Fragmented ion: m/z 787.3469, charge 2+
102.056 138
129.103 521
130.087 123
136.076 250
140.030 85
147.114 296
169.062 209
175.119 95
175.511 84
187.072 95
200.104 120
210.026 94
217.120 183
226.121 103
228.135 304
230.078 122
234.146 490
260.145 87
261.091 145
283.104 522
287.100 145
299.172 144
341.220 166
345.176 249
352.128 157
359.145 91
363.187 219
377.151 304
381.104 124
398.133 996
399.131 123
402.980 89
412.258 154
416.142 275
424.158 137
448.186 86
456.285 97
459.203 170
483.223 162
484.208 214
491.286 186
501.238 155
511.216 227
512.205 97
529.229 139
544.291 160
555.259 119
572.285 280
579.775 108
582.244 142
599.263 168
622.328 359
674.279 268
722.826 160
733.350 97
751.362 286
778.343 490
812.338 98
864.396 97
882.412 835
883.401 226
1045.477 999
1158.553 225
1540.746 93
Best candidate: EGNDLYMEMKESK
Probability: 99%
Competing matches: none close
Modifications: none
Theoretical neutral mass: 1572.6800 Da
Error: -0.5 ppm
Backbone bonds with an ion: 11 of 12
Order not fixed by the main ion series: N3-D4
Annotation:
m/z 102.056: a1
m/z 129.103: y1-H2O
m/z 130.087: y1-NH3
m/z 136.076: immonium Y
m/z 147.114: y1
m/z 169.062: b2-H2O
m/z 187.072: b2
m/z 217.120: y2-NH3
m/z 230.078: internal-ND
m/z 234.146: y2
m/z 260.145: internal-MK
m/z 261.091: internal-ME
m/z 283.104: b3-H2O
m/z 287.100: internal-GND
m/z 345.176: y3-H2O
m/z 363.187: y3
m/z 398.133: b4-H2O
m/z 416.142: b4
m/z 424.158: internal-YME
m/z 491.286: y4
m/z 511.216: b5-H2O
m/z 512.205: b5-NH3
m/z 529.229: b5
m/z 579.775: y9++
m/z 622.328: y5
m/z 674.279: b6-H2O
m/z 722.826: y12++
m/z 733.350: y6-H2O
m/z 751.362: y6
m/z 778.343: precursor-H2O++
m/z 864.396: y7-H2O
m/z 882.412: y7
m/z 1045.477: y8
m/z 1158.553: y9

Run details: The biological source of the sample is Marchantia polymorpha. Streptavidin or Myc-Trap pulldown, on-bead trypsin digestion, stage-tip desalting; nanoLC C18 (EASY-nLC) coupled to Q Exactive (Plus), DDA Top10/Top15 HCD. The proteins had been digested by trypsin. The measurements used Q Exactive as the mass spectrometer and HCD for fragmentation.